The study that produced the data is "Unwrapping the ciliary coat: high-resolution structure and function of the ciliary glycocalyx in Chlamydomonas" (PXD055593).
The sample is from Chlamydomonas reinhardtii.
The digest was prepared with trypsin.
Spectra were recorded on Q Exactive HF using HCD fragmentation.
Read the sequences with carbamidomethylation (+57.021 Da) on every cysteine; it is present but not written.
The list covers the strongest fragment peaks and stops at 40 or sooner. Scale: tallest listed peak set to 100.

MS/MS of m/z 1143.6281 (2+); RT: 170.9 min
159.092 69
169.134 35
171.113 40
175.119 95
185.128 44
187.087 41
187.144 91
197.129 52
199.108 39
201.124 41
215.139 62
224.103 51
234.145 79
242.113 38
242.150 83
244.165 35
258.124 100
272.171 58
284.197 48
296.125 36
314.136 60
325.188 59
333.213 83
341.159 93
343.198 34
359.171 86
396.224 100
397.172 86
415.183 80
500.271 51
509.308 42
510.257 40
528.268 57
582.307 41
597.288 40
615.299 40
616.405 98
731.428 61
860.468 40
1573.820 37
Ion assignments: 258.124 -> b2, 616.405 -> y6, 341.159 -> b3-H2O, 359.171 -> b3, 333.213 -> y3, 242.150 -> internal IAG, 415.183 -> internal PTDT, 234.145 -> y2, 159.092 -> Imm-W, 731.428 -> y7, 314.136 -> internal PTD, 528.268 -> internal PTDTL, 284.197 -> internal GII, 582.307 -> b6-H2O, 615.299 -> internal PTDTLS, 860.468 -> y8, 1573.820 -> y15, 296.125 -> internal PTD-H2O, 343.198 -> internal TIAG
Plausible peptides:
- AWTIAGLPTDTLSVEN[+0.9840]GIIVSK | high, 90%
Mods: deamidation on N16
Formula: C103H168N24O34
Theoretical neutral mass: 2285.2155 Da
Mass error: +11.4 ppm
Matched intensity: 52%
Protein: Uncharacterized protein (CHLRE_09g392282v5, A0A2K3DE97)
Species: Chlamydomonas reinhardtii